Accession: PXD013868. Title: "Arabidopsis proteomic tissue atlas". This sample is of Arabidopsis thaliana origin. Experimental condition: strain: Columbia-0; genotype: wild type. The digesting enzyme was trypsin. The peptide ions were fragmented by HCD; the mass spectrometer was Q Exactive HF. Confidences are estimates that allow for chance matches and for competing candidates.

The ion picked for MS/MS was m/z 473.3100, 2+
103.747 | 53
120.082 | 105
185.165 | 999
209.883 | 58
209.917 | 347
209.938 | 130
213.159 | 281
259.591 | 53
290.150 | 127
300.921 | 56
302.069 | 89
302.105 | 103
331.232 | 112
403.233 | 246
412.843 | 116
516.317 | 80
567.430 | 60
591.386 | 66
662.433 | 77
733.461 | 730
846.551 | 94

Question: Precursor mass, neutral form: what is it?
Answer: By the relation M = (m/z − 1.00728) × 2, M is 944.605 Da.

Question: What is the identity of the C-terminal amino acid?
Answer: Lysine, K.

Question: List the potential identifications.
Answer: VIAAFLLAK
Match confidence: 0.99

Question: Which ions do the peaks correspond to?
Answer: imm(F) at 120.082; a2 at 185.165; b2 at 213.159; int. AAF at 290.150; y3 at 331.232; int. IAAF at 403.233; y5 at 591.386; y6 at 662.433; y7 at 733.461; y8 at 846.551

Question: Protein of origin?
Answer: Large ribosomal subunit protein P2x (RPP2C, Q9LH85), residues 3 to 11.

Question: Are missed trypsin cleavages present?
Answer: No.

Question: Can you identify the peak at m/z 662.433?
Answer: Assignment for m/z 662.433: y6, i.e. the last 6 residues (AFLLAK), charge 1+.

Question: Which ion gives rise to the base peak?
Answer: Peak m/z 185.165 -> a2: the first 2 residues (VI), charge 1+, minus CO.